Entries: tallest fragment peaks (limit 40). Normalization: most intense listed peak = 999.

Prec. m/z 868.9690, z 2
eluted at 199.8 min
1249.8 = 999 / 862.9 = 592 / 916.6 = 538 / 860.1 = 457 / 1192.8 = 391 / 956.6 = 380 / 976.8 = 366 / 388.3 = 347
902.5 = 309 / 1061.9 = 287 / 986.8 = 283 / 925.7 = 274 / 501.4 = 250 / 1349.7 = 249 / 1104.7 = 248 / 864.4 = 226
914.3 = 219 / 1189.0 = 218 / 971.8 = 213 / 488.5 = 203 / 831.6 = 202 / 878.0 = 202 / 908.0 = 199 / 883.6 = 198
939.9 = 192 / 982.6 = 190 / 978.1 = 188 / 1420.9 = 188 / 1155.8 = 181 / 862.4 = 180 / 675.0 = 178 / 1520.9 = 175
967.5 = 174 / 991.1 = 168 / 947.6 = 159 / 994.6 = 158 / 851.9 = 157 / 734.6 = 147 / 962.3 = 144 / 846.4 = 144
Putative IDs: {"FGIAVGSEC(cam)MAILAVAK": 0.90}
Mods: carbamidomethylation on C9
Monoisotopic mass: 1735.9001 Da
Matched intensity: 34%
Backbone bonds with an ion: 7 of 16
Protein match: Formate--tetrahydrofolate ligase (fhs, A0A975GHH4)
Neutral mass: 1735.923 Da
Order not shown by the fragments: F1-A4, S7-E8, C9-I12, V15-K17
Annotation:
388.3: y4
488.5: b5
501.4: y5
675.0: y13(2+)
860.1: p-18(2+)
976.8: y9
1192.8: y11
1249.8: y12
1349.7: b13
1420.9: b14

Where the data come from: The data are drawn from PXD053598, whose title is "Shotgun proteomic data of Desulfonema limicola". Material from Desulfonema limicola str. Jadebusen was analysed. Sample details: strain: Jadebusen; material: cells; extract: whole-cell urea/thiourea lysate, tryptic in-solution digest (shotgun). Proteolysis was carried out with trypsin. Instrument: Bruker Daltonics amaZon series. Fragment masses are of low resolution, good to about 0.5 m/z.